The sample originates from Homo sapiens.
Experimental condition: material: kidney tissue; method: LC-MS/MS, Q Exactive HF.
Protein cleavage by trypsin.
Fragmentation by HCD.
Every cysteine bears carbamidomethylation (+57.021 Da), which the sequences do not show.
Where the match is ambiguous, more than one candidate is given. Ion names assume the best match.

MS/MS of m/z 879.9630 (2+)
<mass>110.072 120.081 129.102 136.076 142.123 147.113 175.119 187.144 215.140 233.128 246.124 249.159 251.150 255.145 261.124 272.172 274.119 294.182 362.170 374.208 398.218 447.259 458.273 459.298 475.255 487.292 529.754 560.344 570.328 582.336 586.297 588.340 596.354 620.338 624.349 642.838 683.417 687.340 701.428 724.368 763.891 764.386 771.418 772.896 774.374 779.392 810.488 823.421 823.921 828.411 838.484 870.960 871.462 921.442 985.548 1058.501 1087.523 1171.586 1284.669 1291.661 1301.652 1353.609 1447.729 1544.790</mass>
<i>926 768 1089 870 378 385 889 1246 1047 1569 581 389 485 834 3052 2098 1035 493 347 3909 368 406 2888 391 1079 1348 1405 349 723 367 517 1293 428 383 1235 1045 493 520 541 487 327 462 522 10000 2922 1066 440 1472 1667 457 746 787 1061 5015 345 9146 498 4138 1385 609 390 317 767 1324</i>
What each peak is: 175.12 y(1), 272.17 y(2), 458.27 y(4), 687.34 y(6), 774.37 y(7), 921.44 y(8), 1058.50 y(9), 529.75 y(9)++, 1171.59 y(10), 586.30 y(10)++, 1284.67 y(11), 642.84 y(11)++, 1447.73 y(12), 724.37 y(12)++, 1544.79 y(13), 772.90 y(13)++, 823.42 y(14)++, 215.14 b(2), 475.26 b(4), 588.34 b(5), 701.43 b(6), 838.48 b(7), 985.55 b(8), 1301.65 b(11), 255.15 y(2)-NH3, 763.89 y(13)-H2O++, 764.39 y(13)-NH3++, 294.18 b(3)-H2O, 570.33 b(5)-H2O, 683.42 b(6)-H2O, 187.14 a(2), 447.26 a(4), 560.34 a(5), 810.49 a(7), 870.96 precursor-H2O++, 233.13 internal PY-CO, 251.15 internal LH, 261.12 internal PY, 362.17 internal TPY, 374.21 internal PYL, 398.22 internal LHF, 487.29 internal PYLL, 624.35 internal PYLLH, 771.42 internal PYLLHF, 110.07 Imm-H, 120.08 Imm-F, 136.08 Imm-Y, 823.92 y(14)++ M+1, 871.46 precursor-H2O++ M+1
Matches:
  ITPYLLHFSNDSVPR | high, 99%
Modifications: none | Formula: C81H123N21O23 | Calculated mass: 1757.9101 Da | Precursor mass error: +0.8 ppm | Precursor neutral mass: 1757.911 Da | Order not fixed by the main ion series: N10-D11, S12-V13